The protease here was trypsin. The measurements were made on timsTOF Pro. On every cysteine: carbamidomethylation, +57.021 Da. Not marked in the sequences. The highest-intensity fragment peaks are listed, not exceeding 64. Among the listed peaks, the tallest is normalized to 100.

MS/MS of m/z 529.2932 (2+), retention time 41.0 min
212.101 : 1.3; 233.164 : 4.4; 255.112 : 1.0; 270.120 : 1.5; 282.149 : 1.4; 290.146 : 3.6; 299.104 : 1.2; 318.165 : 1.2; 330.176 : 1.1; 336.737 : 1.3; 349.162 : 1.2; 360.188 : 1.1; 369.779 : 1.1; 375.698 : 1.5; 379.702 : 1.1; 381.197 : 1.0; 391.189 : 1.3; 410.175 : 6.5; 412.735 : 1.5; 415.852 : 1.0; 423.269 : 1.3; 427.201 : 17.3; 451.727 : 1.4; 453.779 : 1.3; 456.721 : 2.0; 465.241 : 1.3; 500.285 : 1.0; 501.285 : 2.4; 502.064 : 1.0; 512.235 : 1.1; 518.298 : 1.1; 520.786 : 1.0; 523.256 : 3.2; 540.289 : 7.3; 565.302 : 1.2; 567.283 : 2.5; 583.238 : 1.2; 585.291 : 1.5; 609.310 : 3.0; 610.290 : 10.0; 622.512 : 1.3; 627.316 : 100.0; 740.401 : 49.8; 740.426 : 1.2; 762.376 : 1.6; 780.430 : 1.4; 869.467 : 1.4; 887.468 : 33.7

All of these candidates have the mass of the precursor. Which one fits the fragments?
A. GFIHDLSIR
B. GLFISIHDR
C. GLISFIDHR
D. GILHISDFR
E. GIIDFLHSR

Which one? B, GLFISIHDR. Matches (b and y ions) = 1 for A, 7 for B, 4 for C, 1 for D and 1 for E.

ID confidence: 99%
Peaks accounted for:
627.316  y5
740.401  y6
887.468  y7
427.201  y3
610.290  y5-NH3
540.289  y4
410.175  y3-NH3
290.146  y2
523.256  y4-NH3
609.310  y5-H2O
869.467  y7-H2O
518.298  b5
500.285  b5-H2O